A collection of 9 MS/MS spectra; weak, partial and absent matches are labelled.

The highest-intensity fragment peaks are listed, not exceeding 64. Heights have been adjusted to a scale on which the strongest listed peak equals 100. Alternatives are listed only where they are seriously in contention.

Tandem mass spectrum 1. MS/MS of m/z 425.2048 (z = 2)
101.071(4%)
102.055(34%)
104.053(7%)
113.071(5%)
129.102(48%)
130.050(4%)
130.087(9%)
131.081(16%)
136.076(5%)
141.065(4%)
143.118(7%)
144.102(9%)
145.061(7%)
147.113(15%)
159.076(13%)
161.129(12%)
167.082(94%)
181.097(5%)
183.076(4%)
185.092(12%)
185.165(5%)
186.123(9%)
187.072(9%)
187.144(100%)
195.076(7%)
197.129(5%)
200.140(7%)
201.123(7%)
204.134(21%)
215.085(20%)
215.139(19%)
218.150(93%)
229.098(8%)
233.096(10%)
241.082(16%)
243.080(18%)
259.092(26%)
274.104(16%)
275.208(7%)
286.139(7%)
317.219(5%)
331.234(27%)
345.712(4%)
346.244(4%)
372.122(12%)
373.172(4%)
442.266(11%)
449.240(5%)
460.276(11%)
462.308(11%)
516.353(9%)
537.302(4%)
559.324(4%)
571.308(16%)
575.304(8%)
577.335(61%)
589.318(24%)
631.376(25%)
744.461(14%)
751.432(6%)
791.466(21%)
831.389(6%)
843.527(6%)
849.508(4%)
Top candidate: EMEE(+14.02)IGK - 50%
Observed mass: 848.395 Da
Fragment ions:
101.071(4%) "unassigned"
102.055(34%) "a1"
104.053(7%) "imm M"
113.071(5%) "unassigned"
129.102(48%) "y1-H2O"
130.050(4%) "unassigned"
130.087(9%) "y1-NH3"
131.081(16%) "unassigned"
136.076(5%) "unassigned"
141.065(4%) "unassigned"
143.118(7%) "unassigned"
144.102(9%) "unassigned"
145.061(7%) "unassigned"
147.113(15%) "y1"
159.076(13%) "unassigned"
161.129(12%) "unassigned"
167.082(94%) "unassigned"
181.097(5%) "unassigned"
183.076(4%) "unassigned"
185.092(12%) "unassigned"
185.165(5%) "unassigned"
186.123(9%) "y2-H2O"
187.072(9%) "unassigned"
187.144(100%) "unassigned"
195.076(7%) "unassigned"
197.129(5%) "unassigned"
200.140(7%) "unassigned"
201.123(7%) "unassigned"
204.134(21%) "y2"
215.085(20%) "unassigned"
215.139(19%) "unassigned"
218.150(93%) "unassigned"
229.098(8%) "unassigned"
233.096(10%) "a2"
241.082(16%) "unassigned"
243.080(18%) "b2-H2O"
259.092(26%) "unassigned"
274.104(16%) "unassigned"
275.208(7%) "unassigned"
286.139(7%) "unassigned"
317.219(5%) "y3"
331.234(27%) "unassigned"
345.712(4%) "unassigned"
346.244(4%) "unassigned"
372.122(12%) "b3-H2O"
373.172(4%) "unassigned"
442.266(11%) "y4-H2O"
449.240(5%) "unassigned"
460.276(11%) "y4"
462.308(11%) "unassigned"
516.353(9%) "unassigned"
537.302(4%) "unassigned"
559.324(4%) "unassigned"
571.308(16%) "y5-H2O"
575.304(8%) "unassigned"
577.335(61%) "unassigned"
589.318(24%) "y5"
631.376(25%) "unassigned"
744.461(14%) "unassigned"
751.432(6%) "unassigned"
791.466(21%) "unassigned"
831.389(6%) "unassigned"
843.527(6%) "unassigned"
849.508(4%) "unassigned"

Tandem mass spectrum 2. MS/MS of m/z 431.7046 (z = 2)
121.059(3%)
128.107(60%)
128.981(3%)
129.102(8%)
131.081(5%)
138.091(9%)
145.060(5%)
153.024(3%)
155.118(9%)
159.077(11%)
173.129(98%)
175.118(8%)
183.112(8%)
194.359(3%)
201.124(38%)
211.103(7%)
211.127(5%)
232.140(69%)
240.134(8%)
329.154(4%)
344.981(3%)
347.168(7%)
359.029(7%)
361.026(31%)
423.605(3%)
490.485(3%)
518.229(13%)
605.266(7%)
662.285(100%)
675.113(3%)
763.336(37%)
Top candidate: VTGSGNN(+0.98)GR - 99%
Theoretical neutral mass: 861.3941 Da
Mass error: +0.7 ppm
Bond coverage: 7 of 8
Protein match: Dihydrolipoyllysine-residue acetyltransferase component of pyruvate dehydrogenase complex (pdhC, P21883)
Position in protein: 160-168
Observed mass: 861.395 Da
Order taken from the database: G5-N6
Fragment ions:
121.059(3%) "unassigned"
128.107(60%) "unassigned"
128.981(3%) "unassigned"
129.102(8%) "unassigned"
131.081(5%) "internal TG-CO"
138.091(9%) "unassigned"
145.060(5%) "internal GS"
153.024(3%) "unassigned"
155.118(9%) "unassigned"
159.077(11%) "internal TG"
173.129(98%) "a2"
175.118(8%) "y1"
183.112(8%) "b2-H2O"
194.359(3%) "unassigned"
201.124(38%) "b2"
211.103(7%) "unassigned"
211.127(5%) "unassigned"
232.140(69%) "y2"
240.134(8%) "b3-H2O"
329.154(4%) "y3-H2O"
344.981(3%) "unassigned"
347.168(7%) "y3"
359.029(7%) "unassigned"
361.026(31%) "unassigned"
423.605(3%) "unassigned"
490.485(3%) "unassigned"
518.229(13%) "y5"
605.266(7%) "y6"
662.285(100%) "y7"
675.113(3%) "unassigned"
763.336(37%) "y8"

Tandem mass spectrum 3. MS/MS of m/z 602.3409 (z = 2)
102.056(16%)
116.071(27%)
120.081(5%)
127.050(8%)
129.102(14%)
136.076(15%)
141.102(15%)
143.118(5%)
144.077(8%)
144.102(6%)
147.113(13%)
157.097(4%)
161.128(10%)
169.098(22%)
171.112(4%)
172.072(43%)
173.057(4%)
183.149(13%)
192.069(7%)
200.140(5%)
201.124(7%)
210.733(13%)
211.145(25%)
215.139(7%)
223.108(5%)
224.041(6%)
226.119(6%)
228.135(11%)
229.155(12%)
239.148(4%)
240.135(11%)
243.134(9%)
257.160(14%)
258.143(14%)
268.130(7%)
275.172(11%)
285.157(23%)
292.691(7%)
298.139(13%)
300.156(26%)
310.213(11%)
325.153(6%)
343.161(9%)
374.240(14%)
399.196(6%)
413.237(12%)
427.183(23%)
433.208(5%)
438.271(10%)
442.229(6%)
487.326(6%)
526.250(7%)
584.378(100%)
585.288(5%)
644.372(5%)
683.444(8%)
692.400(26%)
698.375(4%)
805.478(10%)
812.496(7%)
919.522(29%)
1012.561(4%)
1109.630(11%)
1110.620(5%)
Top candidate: unknown
Observed mass: 1202.667 Da

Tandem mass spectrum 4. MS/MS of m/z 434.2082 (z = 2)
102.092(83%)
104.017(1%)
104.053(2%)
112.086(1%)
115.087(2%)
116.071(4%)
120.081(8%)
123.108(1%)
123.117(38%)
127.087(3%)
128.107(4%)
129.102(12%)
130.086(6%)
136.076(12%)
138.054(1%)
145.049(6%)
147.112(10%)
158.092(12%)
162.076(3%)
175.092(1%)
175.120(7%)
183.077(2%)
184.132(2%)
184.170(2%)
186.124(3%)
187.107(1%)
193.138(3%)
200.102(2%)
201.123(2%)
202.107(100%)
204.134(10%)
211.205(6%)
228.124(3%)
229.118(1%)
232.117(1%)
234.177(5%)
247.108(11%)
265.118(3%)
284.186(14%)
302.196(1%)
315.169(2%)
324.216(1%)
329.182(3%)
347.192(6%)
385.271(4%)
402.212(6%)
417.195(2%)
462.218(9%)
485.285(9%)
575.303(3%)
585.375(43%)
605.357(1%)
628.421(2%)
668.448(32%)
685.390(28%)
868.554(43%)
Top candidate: EYIDE(+14.02)GK - 40%
Observed mass: 866.402 Da
Fragment ions:
102.092(83%) "unassigned"
104.017(1%) "unassigned"
104.053(2%) "unassigned"
112.086(1%) "unassigned"
115.087(2%) "unassigned"
116.071(4%) "unassigned"
120.081(8%) "unassigned"
123.108(1%) "unassigned"
123.117(38%) "unassigned"
127.087(3%) "unassigned"
128.107(4%) "unassigned"
129.102(12%) "y1-H2O"
130.086(6%) "y1-NH3"
136.076(12%) "imm Y"
138.054(1%) "unassigned"
145.049(6%) "unassigned"
147.112(10%) "y1"
158.092(12%) "unassigned"
162.076(3%) "unassigned"
175.092(1%) "unassigned"
175.120(7%) "unassigned"
183.077(2%) "unassigned"
184.132(2%) "unassigned"
184.170(2%) "unassigned"
186.124(3%) "y2-H2O"
187.107(1%) "y2-NH3"
193.138(3%) "unassigned"
200.102(2%) "unassigned"
201.123(2%) "unassigned"
202.107(100%) "unassigned"
204.134(10%) "y2"
211.205(6%) "unassigned"
228.124(3%) "unassigned"
229.118(1%) "unassigned"
232.117(1%) "unassigned"
234.177(5%) "unassigned"
247.108(11%) "unassigned"
265.118(3%) "a2"
284.186(14%) "unassigned"
302.196(1%) "unassigned"
315.169(2%) "unassigned"
324.216(1%) "unassigned"
329.182(3%) "y3-H2O"
347.192(6%) "y3"
385.271(4%) "unassigned"
402.212(6%) "unassigned"
417.195(2%) "unassigned"
462.218(9%) "y4"
485.285(9%) "unassigned"
575.303(3%) "y5"
585.375(43%) "unassigned"
605.357(1%) "unassigned"
628.421(2%) "unassigned"
668.448(32%) "unassigned"
685.390(28%) "unassigned"
868.554(43%) "unassigned"

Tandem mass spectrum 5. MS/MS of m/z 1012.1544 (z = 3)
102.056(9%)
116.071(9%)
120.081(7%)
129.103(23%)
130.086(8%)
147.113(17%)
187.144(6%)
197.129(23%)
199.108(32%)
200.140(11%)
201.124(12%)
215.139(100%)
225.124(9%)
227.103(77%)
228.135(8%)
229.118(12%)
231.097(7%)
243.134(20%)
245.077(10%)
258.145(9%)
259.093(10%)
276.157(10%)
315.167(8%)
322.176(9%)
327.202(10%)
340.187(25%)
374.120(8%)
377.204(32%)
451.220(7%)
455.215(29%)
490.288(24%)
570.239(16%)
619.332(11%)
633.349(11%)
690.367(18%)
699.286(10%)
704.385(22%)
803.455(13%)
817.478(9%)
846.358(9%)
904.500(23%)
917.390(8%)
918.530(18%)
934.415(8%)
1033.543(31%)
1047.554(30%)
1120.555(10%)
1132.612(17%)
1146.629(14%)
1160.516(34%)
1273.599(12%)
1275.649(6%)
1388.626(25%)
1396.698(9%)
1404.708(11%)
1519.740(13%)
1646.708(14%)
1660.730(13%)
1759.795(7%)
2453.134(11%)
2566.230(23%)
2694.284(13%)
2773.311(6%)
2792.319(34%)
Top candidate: no reliable match
Observed mass: 3033.441 Da

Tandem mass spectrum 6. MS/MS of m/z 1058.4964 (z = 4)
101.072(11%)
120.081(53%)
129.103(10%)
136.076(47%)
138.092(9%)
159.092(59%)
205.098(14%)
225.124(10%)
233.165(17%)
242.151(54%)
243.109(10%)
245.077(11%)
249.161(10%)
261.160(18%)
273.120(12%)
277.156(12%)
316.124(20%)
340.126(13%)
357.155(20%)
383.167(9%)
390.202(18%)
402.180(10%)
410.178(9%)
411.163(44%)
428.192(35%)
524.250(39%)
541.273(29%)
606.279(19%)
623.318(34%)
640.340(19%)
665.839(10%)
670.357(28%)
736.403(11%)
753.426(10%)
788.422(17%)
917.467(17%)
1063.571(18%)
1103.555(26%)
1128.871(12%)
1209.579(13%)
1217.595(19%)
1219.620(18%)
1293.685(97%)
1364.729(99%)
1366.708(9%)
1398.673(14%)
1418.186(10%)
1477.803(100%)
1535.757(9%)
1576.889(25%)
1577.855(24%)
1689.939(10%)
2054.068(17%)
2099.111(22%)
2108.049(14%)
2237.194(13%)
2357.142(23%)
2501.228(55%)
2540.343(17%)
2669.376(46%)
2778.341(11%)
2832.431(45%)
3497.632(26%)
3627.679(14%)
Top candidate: FGGSAWELDEASGQYYLHLFDVTQADLNWENE(+14.02)EVRK - 15%; FGGSAWELDEASGQYYLHLFDVTQADLNWENEE(+14.02)VRK - 15%; FGGSAWELDEASGQYYLHLFDVTQADLNWENEEVR(+14.02)K - 10%
Observed mass: 4229.956 Da
Fragment ions, assuming the first:
101.072(11%) "imm Q"
120.081(53%) "imm F"
129.103(10%) "y1-H2O"
136.076(47%) "imm Y"
138.092(9%) "unassigned"
159.092(59%) "imm W"
205.098(14%) "b2"
225.124(10%) "unassigned"
233.165(17%) "unassigned"
242.151(54%) "unassigned"
243.109(10%) "unassigned"
245.077(11%) "unassigned"
249.161(10%) "unassigned"
261.160(18%) "unassigned"
273.120(12%) "internal SGQ"
277.156(12%) "unassigned"
316.124(20%) "unassigned"
340.126(13%) "unassigned"
357.155(20%) "unassigned"
383.167(9%) "unassigned"
390.202(18%) "unassigned"
402.180(10%) "b5-H2O"
410.178(9%) "unassigned"
411.163(44%) "unassigned"
428.192(35%) "unassigned"
524.250(39%) "unassigned"
541.273(29%) "unassigned"
606.279(19%) "b6"
623.318(34%) "unassigned"
640.340(19%) "unassigned"
665.839(10%) "y10++"
670.357(28%) "unassigned"
736.403(11%) "unassigned"
753.426(10%) "unassigned"
788.422(17%) "y6"
917.467(17%) "y7"
1063.571(18%) "unassigned"
1103.555(26%) "y8"
1128.871(12%) "unassigned"
1209.579(13%) "unassigned"
1217.595(19%) "y9"
1219.620(18%) "unassigned"
1293.685(97%) "unassigned"
1364.729(99%) "unassigned"
1366.708(9%) "unassigned"
1398.673(14%) "y22++"
1418.186(10%) "unassigned"
1477.803(100%) "unassigned"
1535.757(9%) "unassigned"
1576.889(25%) "unassigned"
1577.855(24%) "unassigned"
1689.939(10%) "unassigned"
2054.068(17%) "unassigned"
2099.111(22%) "unassigned"
2108.049(14%) "unassigned"
2237.194(13%) "unassigned"
2357.142(23%) "y19"
2501.228(55%) "unassigned"
2540.343(17%) "unassigned"
2669.376(46%) "unassigned"
2778.341(11%) "y22-H2O"
2832.431(45%) "unassigned"
3497.632(26%) "unassigned"
3627.679(14%) "unassigned"

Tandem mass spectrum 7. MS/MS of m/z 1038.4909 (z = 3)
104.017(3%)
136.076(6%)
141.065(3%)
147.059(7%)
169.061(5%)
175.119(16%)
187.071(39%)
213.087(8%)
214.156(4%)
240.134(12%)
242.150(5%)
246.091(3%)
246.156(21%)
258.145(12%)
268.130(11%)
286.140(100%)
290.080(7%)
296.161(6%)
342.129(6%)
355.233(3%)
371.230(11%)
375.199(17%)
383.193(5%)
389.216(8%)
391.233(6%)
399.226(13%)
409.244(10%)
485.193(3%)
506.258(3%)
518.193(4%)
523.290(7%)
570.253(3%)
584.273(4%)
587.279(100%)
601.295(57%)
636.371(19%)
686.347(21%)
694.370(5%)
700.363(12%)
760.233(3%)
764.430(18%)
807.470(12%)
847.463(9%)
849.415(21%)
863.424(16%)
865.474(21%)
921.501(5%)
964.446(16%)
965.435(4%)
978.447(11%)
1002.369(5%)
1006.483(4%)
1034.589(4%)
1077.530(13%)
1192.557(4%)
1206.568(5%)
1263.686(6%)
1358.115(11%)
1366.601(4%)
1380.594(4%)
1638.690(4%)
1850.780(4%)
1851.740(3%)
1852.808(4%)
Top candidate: no confident match
Observed mass: 3112.451 Da

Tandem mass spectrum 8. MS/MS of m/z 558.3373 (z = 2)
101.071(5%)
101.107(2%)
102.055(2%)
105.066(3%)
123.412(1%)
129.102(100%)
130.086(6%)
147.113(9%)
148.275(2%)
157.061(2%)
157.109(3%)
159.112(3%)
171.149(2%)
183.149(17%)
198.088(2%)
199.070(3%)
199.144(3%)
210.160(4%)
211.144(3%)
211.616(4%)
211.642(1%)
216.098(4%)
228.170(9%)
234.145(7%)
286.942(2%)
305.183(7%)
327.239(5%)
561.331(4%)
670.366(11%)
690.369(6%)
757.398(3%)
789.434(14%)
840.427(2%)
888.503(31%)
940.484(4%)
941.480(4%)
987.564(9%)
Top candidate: KVVVEE(+14.02)IASK - 75%; KVVVE(+14.02)EIASK - 15%
Protein match: Large ribosomal subunit protein uL10 (rplJ, P42923)
Position in protein: 9-18
Observed mass: 1114.660 Da
Fragment ions, assuming the first:
101.071(5%) "unassigned"
101.107(2%) "a1"
102.055(2%) "imm E"
105.066(3%) "unassigned"
123.412(1%) "unassigned"
129.102(100%) "y1-H2O"
130.086(6%) "y1-NH3"
147.113(9%) "y1"
148.275(2%) "unassigned"
157.061(2%) "unassigned"
157.109(3%) "unassigned"
159.112(3%) "unassigned"
171.149(2%) "unassigned"
183.149(17%) "unassigned"
198.088(2%) "unassigned"
199.070(3%) "unassigned"
199.144(3%) "unassigned"
210.160(4%) "b2-H2O"
211.144(3%) "b2-NH3"
211.616(4%) "unassigned"
211.642(1%) "unassigned"
216.098(4%) "unassigned"
228.170(9%) "b2"
234.145(7%) "y2"
286.942(2%) "unassigned"
305.183(7%) "y3"
327.239(5%) "b3"
561.331(4%) "y5"
670.366(11%) "unassigned"
690.369(6%) "y6"
757.398(3%) "unassigned"
789.434(14%) "y7"
840.427(2%) "unassigned"
888.503(31%) "y8"
940.484(4%) "unassigned"
941.480(4%) "unassigned"
987.564(9%) "y9"

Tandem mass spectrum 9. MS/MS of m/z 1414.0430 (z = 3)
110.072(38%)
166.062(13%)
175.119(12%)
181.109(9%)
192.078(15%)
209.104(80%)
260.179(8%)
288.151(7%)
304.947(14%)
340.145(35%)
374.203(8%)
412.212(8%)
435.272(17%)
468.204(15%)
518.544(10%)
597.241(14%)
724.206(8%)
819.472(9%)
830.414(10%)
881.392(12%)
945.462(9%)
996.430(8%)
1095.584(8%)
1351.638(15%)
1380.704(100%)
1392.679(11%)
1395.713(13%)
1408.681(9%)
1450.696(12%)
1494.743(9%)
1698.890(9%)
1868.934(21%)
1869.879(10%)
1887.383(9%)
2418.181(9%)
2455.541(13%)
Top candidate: AHMQENGIDEIIVHAPYIINIGN(+0.98)TTNPSTFELGVDFLR - 35%; AHMQENGIDEIIVHAPYIINIGNTTNPSTFELGVDFLR selected as M+1 - 25%; AHMQENGIDEIIVHAPYIIN(+0.98)IGNTTNPSTFELGVDFLR - 15%; AHMQENGIDEIIVHAPYIINIGNTTN(+0.98)PSTFELGVDFLR - 10%
Protein match: Probable endonuclease 4 (nfo, P54476)
Position in protein: 56-93
Observed mass: 4239.107 Da
Fragment ions, assuming the first:
110.072(38%) "imm H"
166.062(13%) "unassigned"
175.119(12%) "y1"
181.109(9%) "a2"
192.078(15%) "unassigned"
209.104(80%) "b2"
260.179(8%) "unassigned"
288.151(7%) "unassigned"
304.947(14%) "unassigned"
340.145(35%) "b3"
374.203(8%) "unassigned"
412.212(8%) "unassigned"
435.272(17%) "y3"
468.204(15%) "b4"
518.544(10%) "unassigned"
597.241(14%) "b5"
724.206(8%) "unassigned"
819.472(9%) "y7"
830.414(10%) "unassigned"
881.392(12%) "b8"
945.462(9%) "unassigned"
996.430(8%) "b9"
1095.584(8%) "y9"
1351.638(15%) "b12"
1380.704(100%) "y12"
1392.679(11%) "unassigned"
1395.713(13%) "y25++"
1408.681(9%) "unassigned"
1450.696(12%) "b13"
1494.743(9%) "y13"
1698.890(9%) "unassigned"
1868.934(21%) "y17"
1869.879(10%) "unassigned"
1887.383(9%) "unassigned"
2418.181(9%) "unassigned"
2455.541(13%) "unassigned"

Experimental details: Sampled organism(s): Bacillus subtilis subsp. subtilis str. 168. The digestion used trypsin. Measured on Q Exactive.